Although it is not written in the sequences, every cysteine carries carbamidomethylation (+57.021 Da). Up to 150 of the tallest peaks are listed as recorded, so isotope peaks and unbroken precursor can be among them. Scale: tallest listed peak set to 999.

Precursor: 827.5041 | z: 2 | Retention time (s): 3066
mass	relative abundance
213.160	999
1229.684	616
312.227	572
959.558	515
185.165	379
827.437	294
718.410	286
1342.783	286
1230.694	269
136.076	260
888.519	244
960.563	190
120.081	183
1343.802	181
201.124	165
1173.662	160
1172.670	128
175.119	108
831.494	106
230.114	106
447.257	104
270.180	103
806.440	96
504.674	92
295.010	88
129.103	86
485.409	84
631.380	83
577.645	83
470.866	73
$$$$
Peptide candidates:
- VLVIGGGVAGLSAIQTAK (0.99)
PTMs: none; Chemical formula: C74H132N20O22; Precursor error: +6.7 ppm; Intensity explained: 75%; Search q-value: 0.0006; Order not shown by the fragments: V1-L2, G6-V8, A13-I14, Q15-K18
Interpreted peaks: 129.103 y1-H2O | 185.165 a2 | 201.124 y2-NH3 | 213.160 b2 | 230.114 int(QT) | 270.180 int(VIG) | 312.227 b3 | 447.257 y4 | 631.380 y6 | 718.410 y7 | 831.494 y8 | 888.519 y9 | 959.558 y10 | 960.563 y10 isotope | 1172.670 y13 | 1229.684 y14 | 1230.694 y14 isotope | 1342.783 y15

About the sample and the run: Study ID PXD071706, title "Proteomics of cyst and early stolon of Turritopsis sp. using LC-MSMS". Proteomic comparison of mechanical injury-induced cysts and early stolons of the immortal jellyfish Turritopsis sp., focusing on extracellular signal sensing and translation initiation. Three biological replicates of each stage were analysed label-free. Experimental condition: organism: Turritopsis sp; material: early stolon; treatment: mechanical injury. For digestion, trypsin was used. Instrument = LTQ Orbitrap; fragmentation = HCD.